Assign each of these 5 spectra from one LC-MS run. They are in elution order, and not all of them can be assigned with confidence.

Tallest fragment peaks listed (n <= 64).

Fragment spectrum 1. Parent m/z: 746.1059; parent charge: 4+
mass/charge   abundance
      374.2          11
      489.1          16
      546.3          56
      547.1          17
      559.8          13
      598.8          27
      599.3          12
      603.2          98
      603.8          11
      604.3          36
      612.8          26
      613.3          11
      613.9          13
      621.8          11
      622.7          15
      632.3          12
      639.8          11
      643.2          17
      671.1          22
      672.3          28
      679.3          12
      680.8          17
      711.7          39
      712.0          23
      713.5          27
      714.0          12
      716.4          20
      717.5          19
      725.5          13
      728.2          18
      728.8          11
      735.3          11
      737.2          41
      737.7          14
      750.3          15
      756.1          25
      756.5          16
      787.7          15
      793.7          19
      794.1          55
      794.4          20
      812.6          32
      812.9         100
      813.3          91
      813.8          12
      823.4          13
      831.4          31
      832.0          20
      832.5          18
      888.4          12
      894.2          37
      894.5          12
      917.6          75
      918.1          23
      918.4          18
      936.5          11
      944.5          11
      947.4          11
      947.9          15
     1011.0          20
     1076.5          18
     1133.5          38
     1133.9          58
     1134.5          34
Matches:
* LQAALDNEAGGRPAMEPGN(+0.98)GSLDLGGDAAGR 0.85
* another sequence or form 0.15
Precursor error: +0.0 ppm
Intensity explained: 30%
Marked peaks:
374.2  y(4)
489.1  y(5)
546.3  y(6)
547.1  y(6) isotope
598.8  b(12)++
603.2  y(7)
679.3  y(15)++
716.4  y(8)
812.9  b(16)++
831.4  y(9)
944.5  y(10)
947.4  b(19)++
1076.5  b(22)++
1133.9  b(23)++

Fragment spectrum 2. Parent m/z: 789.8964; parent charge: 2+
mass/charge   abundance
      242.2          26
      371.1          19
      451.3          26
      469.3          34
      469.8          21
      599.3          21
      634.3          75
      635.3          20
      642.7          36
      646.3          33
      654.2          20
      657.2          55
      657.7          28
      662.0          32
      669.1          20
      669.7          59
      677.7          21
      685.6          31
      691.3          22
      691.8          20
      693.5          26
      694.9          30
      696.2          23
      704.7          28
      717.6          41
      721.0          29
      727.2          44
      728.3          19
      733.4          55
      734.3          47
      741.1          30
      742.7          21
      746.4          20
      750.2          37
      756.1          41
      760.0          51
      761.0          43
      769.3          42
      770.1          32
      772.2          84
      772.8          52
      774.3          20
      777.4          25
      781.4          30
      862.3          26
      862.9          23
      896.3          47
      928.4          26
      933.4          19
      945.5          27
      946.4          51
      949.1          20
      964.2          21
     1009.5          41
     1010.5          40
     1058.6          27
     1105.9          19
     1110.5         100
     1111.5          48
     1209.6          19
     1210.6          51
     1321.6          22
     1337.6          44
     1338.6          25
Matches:
* LQQVTFEVPTCEGK 0.99
Precursor error: +1.5 ppm
Intensity explained: 29%
Marked peaks:
242.2  b(2)
451.3  b(4)-H2O
469.3  b(4)
634.3  y(6)
635.3  y(6) isotope
717.6  b(6)
733.4  y(7)
862.3  y(8)
928.4  b(8)-NH3
945.5  b(8)
1009.5  y(9)
1110.5  y(10)
1111.5  y(10) isotope
1209.6  y(11)
1337.6  y(12)
1338.6  y(12) isotope

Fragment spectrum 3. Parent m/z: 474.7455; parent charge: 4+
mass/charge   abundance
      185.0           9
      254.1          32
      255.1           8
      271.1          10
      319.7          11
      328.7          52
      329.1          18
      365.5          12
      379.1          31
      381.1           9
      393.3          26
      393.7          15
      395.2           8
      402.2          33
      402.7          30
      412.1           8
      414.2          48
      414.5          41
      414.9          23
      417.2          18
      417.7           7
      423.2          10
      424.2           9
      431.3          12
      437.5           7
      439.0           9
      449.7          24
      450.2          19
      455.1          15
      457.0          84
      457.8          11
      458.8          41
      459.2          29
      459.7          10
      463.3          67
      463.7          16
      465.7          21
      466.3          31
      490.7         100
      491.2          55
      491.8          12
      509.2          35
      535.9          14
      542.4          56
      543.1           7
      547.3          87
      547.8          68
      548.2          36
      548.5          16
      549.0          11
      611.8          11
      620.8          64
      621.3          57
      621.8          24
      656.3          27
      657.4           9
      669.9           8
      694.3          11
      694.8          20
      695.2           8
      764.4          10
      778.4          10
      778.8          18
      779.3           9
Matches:
* RPPSAFFLFCSENRPK 0.90
Precursor error: +0.9 ppm
Intensity explained: 37%
Marked peaks:
254.1  b(2)
328.7  b(6)++
402.2  b(7)++
414.2  y(10)+++
417.7  y(7)++
458.8  b(8)++
463.3  y(11)+++
490.7  y(8)++
509.2  b(5)
547.3  y(9)++
620.8  y(10)++
656.3  b(6)
657.4  b(6) isotope
694.3  y(11)++

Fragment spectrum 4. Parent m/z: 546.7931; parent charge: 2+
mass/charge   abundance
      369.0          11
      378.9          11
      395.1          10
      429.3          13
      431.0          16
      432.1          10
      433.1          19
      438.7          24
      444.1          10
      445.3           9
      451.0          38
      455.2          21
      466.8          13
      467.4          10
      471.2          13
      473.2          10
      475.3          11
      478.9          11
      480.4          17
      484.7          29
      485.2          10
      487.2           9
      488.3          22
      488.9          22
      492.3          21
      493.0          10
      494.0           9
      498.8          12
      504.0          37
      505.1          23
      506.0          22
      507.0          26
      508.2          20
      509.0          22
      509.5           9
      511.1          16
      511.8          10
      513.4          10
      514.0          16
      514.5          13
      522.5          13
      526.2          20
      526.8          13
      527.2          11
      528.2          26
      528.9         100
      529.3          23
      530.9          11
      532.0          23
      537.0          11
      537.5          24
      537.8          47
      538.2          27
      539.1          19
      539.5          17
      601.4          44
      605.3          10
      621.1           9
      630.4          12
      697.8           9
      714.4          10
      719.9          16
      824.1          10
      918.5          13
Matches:
* SSCTIIPLMK 0.50
* another sequence or form 0.50
Marked peaks:
451.0  y(8)-H2O++
488.3  y(4)
492.3  b(5)
537.8  prec-H2O++
601.4  y(5)
605.3  b(6)
714.4  y(6)
918.5  y(8)

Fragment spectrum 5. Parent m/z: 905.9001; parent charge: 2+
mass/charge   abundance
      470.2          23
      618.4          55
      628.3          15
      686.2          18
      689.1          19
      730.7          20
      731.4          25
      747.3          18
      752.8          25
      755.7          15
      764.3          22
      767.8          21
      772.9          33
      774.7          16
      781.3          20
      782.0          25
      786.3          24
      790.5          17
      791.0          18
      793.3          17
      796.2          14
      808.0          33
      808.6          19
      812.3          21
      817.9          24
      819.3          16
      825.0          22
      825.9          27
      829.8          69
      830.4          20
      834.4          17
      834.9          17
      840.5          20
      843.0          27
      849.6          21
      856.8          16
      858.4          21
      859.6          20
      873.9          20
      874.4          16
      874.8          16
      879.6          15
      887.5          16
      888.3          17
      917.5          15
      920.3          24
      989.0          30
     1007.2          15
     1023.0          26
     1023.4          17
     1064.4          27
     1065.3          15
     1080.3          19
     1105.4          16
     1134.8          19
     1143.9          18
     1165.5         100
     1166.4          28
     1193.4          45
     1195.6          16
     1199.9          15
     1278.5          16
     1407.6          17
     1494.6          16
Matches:
* GQMSEITDDCLSLQDR 0.99
Precursor error: -0.9 ppm
Intensity explained: 28%
Marked peaks:
618.4  y(5)
628.3  b(6)-H2O
731.4  y(6)
747.3  b(7)
834.4  y(7)
1064.4  y(9)
1065.3  y(9) isotope
1080.3  b(10)
1165.5  y(10)
1166.4  y(10) isotope
1193.4  b(11)
1278.5  y(11)
1407.6  y(12)
1494.6  y(13)

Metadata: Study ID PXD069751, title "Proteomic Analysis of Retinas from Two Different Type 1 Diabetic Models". The sample was taken from Mus musculus. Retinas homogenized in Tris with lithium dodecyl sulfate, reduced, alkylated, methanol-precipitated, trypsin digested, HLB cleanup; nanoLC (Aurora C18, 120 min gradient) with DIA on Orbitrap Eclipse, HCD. Experimental condition: material: retina. The digesting enzyme was trypsin. Spectra were acquired by CID fragmentation; the instrument was Orbitrap Eclipse. The fragment scans are low resolution (about ±0.5 m/z).